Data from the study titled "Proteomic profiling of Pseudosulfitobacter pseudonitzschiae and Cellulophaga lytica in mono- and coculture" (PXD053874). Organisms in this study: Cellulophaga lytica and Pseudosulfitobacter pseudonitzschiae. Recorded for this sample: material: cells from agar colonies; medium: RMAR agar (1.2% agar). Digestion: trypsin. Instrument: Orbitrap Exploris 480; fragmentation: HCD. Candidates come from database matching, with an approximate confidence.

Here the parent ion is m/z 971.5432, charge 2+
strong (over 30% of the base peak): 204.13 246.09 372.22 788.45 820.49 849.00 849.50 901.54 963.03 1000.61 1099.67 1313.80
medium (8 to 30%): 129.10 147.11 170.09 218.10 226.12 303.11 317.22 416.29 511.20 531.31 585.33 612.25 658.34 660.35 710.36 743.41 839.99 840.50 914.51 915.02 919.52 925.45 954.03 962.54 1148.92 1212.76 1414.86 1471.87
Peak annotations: {"y1-H2O": 129.10, "y1": 147.11, "y2": 204.13, "a2": 218.10, "GPA internal": 226.12, "b2": 246.09, "b3": 303.11, "y3": 317.22, "y4": 416.29, "b6-NH3": 511.20, "y5": 531.31, "b7-NH3": 612.25, "y6": 660.35, "y7": 788.45, "y16^2": 820.49, "y17-H2O^2": 839.99, "y17^2": 849.00, "y17^2 isotope": 849.50, "y8": 901.54, "y18^2": 914.51, "y18^2 isotope": 915.02, "b10-NH3": 925.45, "prec-H2O^2": 962.54, "prec-NH3^2": 963.03, "y9": 1000.61, "y10": 1099.67, "y11": 1212.76, "y12": 1313.80, "y13": 1414.86, "y14": 1471.87}
Peptide matches:
1. NMGPAGTTLVVIKEDVLGK, 99%
Mods: none; Molecular formula: C85H148N22O27S; Calculated monoisotopic mass: 1941.0605 Da; Precursor error: +5.8 ppm; Organism: Cellulophaga lytica; Neutral mass: 1941.072 Da; Residues the ladder does not order: P4-A5